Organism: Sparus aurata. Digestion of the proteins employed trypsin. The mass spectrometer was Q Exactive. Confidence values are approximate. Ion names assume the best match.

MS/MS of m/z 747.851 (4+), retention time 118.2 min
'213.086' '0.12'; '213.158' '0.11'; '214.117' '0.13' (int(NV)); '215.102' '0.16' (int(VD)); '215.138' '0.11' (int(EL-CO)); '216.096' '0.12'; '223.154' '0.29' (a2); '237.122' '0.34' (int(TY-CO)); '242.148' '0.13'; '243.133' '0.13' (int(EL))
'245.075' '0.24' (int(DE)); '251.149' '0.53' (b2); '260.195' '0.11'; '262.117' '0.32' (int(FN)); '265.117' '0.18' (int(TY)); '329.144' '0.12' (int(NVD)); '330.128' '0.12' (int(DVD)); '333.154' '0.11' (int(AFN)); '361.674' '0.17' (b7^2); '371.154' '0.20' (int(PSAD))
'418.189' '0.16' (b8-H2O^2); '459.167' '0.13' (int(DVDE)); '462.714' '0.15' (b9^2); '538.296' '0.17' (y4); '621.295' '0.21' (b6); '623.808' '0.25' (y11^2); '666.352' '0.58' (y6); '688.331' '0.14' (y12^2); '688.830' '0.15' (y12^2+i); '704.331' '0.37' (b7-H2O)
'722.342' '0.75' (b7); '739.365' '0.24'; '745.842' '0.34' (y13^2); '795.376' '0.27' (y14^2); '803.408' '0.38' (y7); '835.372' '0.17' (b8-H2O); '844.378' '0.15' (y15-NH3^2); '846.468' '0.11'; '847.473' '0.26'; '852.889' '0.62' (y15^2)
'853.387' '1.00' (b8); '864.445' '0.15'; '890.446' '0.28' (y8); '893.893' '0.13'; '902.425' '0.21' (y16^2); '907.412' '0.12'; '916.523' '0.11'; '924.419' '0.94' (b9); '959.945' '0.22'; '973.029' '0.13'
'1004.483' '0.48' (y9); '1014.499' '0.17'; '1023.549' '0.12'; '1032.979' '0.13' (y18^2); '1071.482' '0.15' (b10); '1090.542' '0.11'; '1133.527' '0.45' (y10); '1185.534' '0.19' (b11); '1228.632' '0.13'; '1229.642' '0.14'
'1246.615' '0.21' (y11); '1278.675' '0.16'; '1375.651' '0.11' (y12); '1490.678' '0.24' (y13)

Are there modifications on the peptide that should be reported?
None to report.

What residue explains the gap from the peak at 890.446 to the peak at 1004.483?
The interval measures 114.037 and matches asparagine (N), residue mass 114.043.

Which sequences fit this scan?
HLPSADTMAFNVDVDELENSHGATYVR (prob. 0.99)

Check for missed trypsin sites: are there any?
Missed cleavages: none.